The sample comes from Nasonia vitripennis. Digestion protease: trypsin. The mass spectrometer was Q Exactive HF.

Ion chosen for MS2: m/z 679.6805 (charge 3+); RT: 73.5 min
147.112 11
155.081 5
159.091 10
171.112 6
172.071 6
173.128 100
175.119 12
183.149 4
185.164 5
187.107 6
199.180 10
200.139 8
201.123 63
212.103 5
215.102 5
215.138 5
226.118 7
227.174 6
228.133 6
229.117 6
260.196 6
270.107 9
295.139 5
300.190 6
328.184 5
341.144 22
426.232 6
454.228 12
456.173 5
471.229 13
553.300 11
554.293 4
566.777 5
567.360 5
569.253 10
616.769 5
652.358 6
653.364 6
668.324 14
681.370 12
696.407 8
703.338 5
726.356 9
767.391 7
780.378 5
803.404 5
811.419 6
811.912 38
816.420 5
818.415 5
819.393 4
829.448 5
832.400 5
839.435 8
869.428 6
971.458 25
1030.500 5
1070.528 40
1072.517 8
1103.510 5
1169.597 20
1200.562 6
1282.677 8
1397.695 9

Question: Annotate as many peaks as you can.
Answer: [(147.112, "y1 +K"), (260.196, "y2 +L"), (567.360, "y5 +GHL"), (696.407, "y6 +E"), (971.458, "y8 +C(cam)D"), (1070.528, "y9 +V"), (1169.597, "y10 +V"), (1282.677, "y11 +L"), (1397.695, "y12 +D"), (811.912, "y15(2+) +PGA"), (869.428, "y16(2+) +D"), (201.123, "b2 +SL"), (300.190, "b3 +V"), (726.356, "y13-NH3(2+)"), (803.404, "y15-NH3(2+)"), (173.128, "a2"), (155.081, "int. PG"), (187.107, "int. VD-CO"), (199.180, "int. LL-CO"), (215.102, "int. VD"), (226.118, "int. PGA"), (227.174, "int. LL"), (229.117, "int. DL"), (270.107, "int. DPG"), (328.184, "int. LVD"), (341.144, "int. DPGA"), (454.228, "int. PGADL"), (553.300, "int. PGADLV")]

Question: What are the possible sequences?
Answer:
1. SLVDPGADLVVC(cam)DEGHLLK, probability 99%